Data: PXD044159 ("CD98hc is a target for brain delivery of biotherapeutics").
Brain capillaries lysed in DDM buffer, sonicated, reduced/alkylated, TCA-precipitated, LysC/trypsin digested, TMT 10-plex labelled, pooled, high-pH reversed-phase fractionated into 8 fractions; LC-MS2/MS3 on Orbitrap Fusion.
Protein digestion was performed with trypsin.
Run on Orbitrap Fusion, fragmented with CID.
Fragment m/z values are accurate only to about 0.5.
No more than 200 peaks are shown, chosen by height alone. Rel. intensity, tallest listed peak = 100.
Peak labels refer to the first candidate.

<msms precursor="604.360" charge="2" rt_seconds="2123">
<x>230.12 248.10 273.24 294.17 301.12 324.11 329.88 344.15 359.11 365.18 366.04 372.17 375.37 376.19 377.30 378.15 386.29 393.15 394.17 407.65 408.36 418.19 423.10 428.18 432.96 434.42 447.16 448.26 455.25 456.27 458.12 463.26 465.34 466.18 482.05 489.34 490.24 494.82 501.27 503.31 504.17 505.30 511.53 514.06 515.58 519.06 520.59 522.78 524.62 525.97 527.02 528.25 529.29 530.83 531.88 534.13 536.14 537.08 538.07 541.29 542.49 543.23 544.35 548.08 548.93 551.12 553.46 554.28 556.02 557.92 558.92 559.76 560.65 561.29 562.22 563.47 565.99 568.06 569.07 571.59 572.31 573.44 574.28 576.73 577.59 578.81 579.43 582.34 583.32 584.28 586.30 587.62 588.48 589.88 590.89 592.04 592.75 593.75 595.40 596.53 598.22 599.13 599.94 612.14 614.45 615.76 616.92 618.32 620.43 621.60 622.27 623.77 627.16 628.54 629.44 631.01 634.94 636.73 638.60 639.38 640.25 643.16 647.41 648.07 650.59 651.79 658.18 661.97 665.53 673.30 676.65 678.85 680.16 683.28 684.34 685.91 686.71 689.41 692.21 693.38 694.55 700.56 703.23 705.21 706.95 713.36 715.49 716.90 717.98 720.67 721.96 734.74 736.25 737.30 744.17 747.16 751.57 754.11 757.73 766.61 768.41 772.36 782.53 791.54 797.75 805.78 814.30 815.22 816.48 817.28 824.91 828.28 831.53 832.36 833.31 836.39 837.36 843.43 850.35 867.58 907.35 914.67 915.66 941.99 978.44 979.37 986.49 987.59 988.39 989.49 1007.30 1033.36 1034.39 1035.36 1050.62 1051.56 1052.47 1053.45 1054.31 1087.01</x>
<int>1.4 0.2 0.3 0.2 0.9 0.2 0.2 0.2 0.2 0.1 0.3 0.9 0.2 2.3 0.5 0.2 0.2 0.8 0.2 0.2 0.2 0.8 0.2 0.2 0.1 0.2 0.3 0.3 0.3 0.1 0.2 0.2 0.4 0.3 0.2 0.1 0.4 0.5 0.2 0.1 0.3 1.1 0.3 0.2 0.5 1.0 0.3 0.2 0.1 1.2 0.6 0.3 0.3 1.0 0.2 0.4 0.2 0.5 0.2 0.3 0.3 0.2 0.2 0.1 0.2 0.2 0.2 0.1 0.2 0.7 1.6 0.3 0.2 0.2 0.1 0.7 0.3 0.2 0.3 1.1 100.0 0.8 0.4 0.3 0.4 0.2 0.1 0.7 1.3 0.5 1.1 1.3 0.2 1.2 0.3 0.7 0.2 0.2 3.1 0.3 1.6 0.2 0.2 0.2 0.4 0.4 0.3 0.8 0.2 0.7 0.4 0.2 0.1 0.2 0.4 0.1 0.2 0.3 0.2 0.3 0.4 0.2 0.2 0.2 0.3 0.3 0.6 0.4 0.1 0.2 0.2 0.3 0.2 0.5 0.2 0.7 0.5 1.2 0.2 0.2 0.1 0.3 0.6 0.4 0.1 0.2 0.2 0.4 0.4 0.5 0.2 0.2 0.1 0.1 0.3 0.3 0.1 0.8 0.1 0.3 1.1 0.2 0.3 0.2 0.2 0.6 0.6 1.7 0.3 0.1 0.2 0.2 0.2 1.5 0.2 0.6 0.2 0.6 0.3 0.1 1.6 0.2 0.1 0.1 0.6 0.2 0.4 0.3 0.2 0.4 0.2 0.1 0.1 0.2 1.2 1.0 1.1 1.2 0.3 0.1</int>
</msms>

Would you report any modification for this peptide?
Yes. To be listed: a TMT 6/10/11-plex tag on the N-terminus, oxidation on M3 and a TMT 6/10/11-plex tag on K7.

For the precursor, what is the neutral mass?
The calculation (m/z − 1.00728) × 2 returns 1206.705 Da.

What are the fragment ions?
376.19 [y1 +K(tmt)], 572.31 [b4-18], 595.40 [precursor-18^2], 377.30 [y1 iso1], 573.44 [b4-18 iso1]

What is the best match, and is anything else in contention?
{"(tmt)-AAM(ox)ALEK(tmt)": "99%"}

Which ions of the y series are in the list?
y1.